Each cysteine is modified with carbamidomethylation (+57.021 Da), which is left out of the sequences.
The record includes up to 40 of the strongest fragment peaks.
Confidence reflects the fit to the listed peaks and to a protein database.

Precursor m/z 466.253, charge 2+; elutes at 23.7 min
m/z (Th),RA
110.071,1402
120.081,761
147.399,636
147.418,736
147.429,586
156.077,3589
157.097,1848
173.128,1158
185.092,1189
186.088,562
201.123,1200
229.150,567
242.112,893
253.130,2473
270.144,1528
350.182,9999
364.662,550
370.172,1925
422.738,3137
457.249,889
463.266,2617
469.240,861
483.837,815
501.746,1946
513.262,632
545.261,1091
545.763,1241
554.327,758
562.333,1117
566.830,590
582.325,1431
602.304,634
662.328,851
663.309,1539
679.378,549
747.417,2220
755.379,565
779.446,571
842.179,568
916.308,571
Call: SPGQVLPPH
Confidence in the match: 0.99
PTMs: none
Intensity explained: 66%
Neutral mass: 930.491 Da
Marked peaks: y(3) = 350.182, y(1) = 156.077, y(8)^2 = 422.738, y(4) = 463.266, y(2) = 253.130, y(7) = 747.417, b(4) = 370.172, a(2) = 157.097, b(6) = 582.325, imm(H) = 110.071, b(2) = 185.092, y(5) = 562.333, b(3) = 242.112, prec-18^2 = 457.249, b(5) = 469.240, a(6) = 554.327, internal GQ = 186.088, b(7) = 679.378

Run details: Conditions of this sample: run type: standard. The peptide ions were fragmented by HCD. Material: synthetic peptides.